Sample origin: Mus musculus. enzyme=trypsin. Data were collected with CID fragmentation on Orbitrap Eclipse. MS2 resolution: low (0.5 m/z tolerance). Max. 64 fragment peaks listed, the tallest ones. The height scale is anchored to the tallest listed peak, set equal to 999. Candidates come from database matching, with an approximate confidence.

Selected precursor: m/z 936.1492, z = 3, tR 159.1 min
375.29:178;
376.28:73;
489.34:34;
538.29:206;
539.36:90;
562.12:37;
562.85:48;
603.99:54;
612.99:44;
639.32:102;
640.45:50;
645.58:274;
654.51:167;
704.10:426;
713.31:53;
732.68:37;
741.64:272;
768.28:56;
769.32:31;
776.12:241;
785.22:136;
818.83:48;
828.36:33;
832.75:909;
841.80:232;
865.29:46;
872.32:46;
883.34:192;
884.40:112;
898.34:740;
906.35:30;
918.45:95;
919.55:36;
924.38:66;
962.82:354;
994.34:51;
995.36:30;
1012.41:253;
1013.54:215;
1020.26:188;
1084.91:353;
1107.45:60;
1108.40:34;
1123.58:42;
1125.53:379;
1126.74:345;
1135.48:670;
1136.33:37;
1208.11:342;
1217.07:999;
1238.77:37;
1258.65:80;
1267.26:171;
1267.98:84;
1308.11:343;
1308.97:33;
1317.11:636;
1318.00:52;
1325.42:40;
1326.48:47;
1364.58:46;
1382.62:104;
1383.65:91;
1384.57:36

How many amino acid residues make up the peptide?
It has 23 residues.

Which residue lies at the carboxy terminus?
Arginine, written R.

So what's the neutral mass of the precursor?
It comes to 2805.426 Da, via (m/z − 1.00728) × 3.

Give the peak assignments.
375.29	y3 +TVR
538.29	y4 +Y
639.32	y5 +T
768.28	y6 +E
883.34	y7 +D
1012.41	y8 +E
1125.53	y9 +L
1238.77	y10 +L
1382.62	y12 +GS
1123.58	b8
612.99	b9++ +T
785.22	b13++
841.80	b14++ +L
898.34	b15++ +L
962.82	b16++ +E
1020.26	b17++ +D
1084.91	b18++ +E
1135.48	b19++ +T
1217.07	b20++ +Y
1267.26	b21++ +T
1317.11	b22++ +V
994.34	y8-H2O
1107.45	y9-H2O
704.10	b11-H2O++
776.12	b13-H2O++
654.51	y11-H2O++ or b10-H2O++
741.64	y13++ or b12++
1308.11	b22-H2O++ or b22-NH3++
539.36	y4 isotope
640.45	y5 isotope
769.32	y6 isotope
884.40	y7 isotope
995.36	y8-H2O isotope
1108.40	y9-H2O isotope
1383.65	y12 isotope

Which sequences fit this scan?
(+229.16)-HNVDDSLLTTVGSLLEDETYTVR
Estimated confidence: 0.99
Close rivals: n/a

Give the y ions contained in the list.
y3, y4, y5, y6, y7, y8, y9, y10 and y12.

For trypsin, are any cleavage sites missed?
It has none.